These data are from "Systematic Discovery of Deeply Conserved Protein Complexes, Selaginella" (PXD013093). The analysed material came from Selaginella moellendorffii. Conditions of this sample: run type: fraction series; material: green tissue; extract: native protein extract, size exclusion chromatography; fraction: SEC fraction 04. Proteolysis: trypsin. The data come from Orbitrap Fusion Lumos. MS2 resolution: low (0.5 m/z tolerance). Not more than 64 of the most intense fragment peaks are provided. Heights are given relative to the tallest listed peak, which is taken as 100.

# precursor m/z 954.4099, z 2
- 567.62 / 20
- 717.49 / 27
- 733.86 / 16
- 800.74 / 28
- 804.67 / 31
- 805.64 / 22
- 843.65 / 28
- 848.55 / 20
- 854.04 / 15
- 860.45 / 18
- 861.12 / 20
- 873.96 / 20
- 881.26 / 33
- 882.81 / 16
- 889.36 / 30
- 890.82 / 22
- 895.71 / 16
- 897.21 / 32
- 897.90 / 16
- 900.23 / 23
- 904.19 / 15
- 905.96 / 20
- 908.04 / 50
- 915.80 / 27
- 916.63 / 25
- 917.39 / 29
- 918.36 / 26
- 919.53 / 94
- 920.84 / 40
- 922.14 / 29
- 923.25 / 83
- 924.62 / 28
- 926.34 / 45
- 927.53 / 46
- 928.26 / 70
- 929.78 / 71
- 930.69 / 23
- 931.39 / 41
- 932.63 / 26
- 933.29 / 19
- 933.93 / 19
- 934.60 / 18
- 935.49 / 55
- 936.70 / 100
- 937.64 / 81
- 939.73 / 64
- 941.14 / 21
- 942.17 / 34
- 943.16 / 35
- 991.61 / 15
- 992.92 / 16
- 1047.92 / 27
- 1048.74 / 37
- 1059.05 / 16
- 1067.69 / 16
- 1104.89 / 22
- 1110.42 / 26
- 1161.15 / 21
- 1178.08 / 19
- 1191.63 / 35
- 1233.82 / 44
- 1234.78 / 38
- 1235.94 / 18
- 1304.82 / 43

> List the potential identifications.
TSATDQAGEGADSPSEQEK
ID confidence: very strong
Alternatives: -

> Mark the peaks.
717.49 [y6], 804.67 [y7], 919.53 [y8], 1233.82 [y12], 1304.82 [y13], 904.19 [y18^2], 1191.63 [b13], 843.65 [b9-H2O], 1234.78 [y12 iso1]

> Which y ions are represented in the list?
y6, y7, y8, y12, y13 and y18.

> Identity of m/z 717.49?
m/z 717.49 corresponds to y6, i.e. the last 6 residues (PSEQEK), charge 1+.

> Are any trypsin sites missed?
No missed cleavages.

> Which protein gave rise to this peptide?
Proton pump-interactor 1 (SELMODRAFT_402460, D8QQQ2), residues 543 to 561.